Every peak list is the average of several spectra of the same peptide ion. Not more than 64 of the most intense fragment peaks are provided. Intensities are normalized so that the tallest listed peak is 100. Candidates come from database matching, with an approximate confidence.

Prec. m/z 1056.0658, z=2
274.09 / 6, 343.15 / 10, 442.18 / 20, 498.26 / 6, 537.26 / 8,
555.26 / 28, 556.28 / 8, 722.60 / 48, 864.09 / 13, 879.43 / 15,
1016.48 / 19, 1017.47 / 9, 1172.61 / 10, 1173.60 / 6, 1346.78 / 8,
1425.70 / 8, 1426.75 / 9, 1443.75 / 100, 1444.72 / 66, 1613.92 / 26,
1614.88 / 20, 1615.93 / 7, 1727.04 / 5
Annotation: 274.09: y2+, 498.26: b5+, 537.26: b6-H2O+, 555.26: b6+, 556.28: b6+ M+1, 722.60: y14++, 864.09: y17++, 879.43: y8+, 1016.48: y9+, 1017.47: y9+ M+1, 1172.61: y11+, 1173.60: y11+ M+1, 1346.78: y13+, 1425.70: y14-H2O+, 1426.75: y14-NH3+, 1443.75: y14+, 1444.72: y14+ M+1, 1613.92: y16+, 1614.88: y16+ M+1, 1727.04: y17+
Assignment: GDVLIGLPSSGVHSNGFSLVR
Estimated confidence: 90%
Modifications: none
Molecular formula: C93H151N27O29
Theoretical neutral mass: 2110.1171 Da
Matched intensity: 92%
Backbone bonds with an ion: 9 of 20

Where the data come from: Sampled organism(s): Zea mays. Fragmentation method: HCD. Low-resolution MS/MS; allow 0.5 m/z on fragment masses.